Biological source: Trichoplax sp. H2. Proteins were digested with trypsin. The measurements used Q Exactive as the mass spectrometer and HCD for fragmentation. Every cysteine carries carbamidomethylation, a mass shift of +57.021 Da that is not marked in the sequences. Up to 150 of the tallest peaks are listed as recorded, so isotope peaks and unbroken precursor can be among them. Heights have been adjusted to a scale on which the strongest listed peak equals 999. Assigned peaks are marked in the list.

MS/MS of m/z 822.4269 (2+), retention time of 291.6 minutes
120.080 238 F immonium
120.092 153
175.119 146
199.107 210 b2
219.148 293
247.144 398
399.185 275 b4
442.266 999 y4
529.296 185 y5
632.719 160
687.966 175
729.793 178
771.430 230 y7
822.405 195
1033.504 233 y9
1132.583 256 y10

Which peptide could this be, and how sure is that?
TPEALVDFLESPPTK (prob. 0.99)

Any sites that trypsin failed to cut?
No missed cleavages.

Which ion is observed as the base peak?
m/z 442.266 is assigned as y4, that is, the last 4 residues (PPTK), charge 1+.